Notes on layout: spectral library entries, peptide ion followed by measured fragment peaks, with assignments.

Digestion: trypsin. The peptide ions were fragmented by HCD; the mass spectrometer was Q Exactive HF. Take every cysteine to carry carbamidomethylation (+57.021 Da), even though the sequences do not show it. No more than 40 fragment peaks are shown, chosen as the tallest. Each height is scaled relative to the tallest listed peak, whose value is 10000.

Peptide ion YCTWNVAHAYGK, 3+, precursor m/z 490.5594
- 104.053(555)
- 110.071(1671) = H immonium
- 119.049(729)
- 120.081(1433)
- 129.066(727)
- 129.102(2771) = y1-H2O
- 130.086(632) = y1-NH3
- 132.080(565)
- 133.043(583) = C(cam) immonium
- 136.075(10000) = Y immonium
- 147.112(1290) = y1
- 159.091(1227) = W immonium
- 175.118(1030)
- 181.096(3250)
- 197.128(955)
- 204.134(788) = y2
- 260.140(1635)
- 262.086(556) = internal CT
- 288.130(1152)
- 307.074(536)
- 324.100(669) = b2
- 367.198(846) = y3
- 433.691(2231)
- 438.232(1011) = y4
- 514.749(730) = y9-NH3²⁺
- 523.258(919) = y9²⁺
- 538.268(870)
- 573.789(1217) = y10²⁺
- 575.290(1334) = y5
- 615.361(598)
- 616.365(709)
- 646.329(2145) = y6
- 653.801(670) = y11²⁺
- 656.313(558)
- 719.384(706)
- 745.397(1385) = y7
- 769.319(988)
- 859.444(2808) = y8
- 866.382(547)
- 1045.512(773) = y9
Probability: 0.99